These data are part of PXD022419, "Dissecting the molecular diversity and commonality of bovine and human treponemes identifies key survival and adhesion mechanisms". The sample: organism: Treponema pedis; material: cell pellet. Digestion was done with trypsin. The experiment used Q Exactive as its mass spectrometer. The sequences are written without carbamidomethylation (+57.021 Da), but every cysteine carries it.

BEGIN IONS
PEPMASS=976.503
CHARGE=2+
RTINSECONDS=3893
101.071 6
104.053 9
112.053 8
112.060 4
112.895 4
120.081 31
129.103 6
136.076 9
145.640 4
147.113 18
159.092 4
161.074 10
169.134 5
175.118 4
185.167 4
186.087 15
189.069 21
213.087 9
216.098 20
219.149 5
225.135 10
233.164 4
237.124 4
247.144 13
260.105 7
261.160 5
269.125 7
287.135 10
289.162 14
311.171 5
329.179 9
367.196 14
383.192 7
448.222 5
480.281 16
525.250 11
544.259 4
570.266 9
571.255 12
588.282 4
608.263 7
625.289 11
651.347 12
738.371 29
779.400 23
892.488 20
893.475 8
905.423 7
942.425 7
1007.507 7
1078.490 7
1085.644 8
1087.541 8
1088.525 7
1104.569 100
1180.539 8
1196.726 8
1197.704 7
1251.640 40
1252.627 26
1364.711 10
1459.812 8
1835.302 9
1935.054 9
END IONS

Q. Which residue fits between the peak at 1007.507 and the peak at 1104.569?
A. The distance between the peaks is 97.062, which fits the residue mass of proline (P), 97.053.

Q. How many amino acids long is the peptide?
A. Residues: 19.

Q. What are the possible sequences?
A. GMANTLIFPDLGAGNIGYK
Assignment confidence: high, 99%

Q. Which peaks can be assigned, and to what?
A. Imm-M = 104.05, Imm-F = 120.08, y1-18 = 129.10, Imm-Y = 136.08, y1 = 147.11, a2 = 161.07, internal AN = 186.09, b2 = 189.07, internal PD = 213.09, internal NT = 216.10, internal IF-28 = 233.16, b3 = 260.11, internal IF = 261.16, internal ANT-18 = 269.13, internal ANT = 287.14, internal NTL-18 = 311.17, internal NTL = 329.18, y3 = 367.20, internal PDLG = 383.19, internal NIGY = 448.22, y4 = 480.28, b6-18 = 570.27, b6-17 = 571.26, b6 = 588.28, y6 = 651.35, y8 = 779.40, y9 = 892.49, y10 = 1007.51, y11-17 = 1087.54, y11 = 1104.57, y12 = 1251.64, y13 = 1364.71, y14-18 = 1459.81

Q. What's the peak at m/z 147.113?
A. m/z 147.113 is y1: the last residue (K), charge 1+.

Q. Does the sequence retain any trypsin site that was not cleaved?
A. The peptide contains none.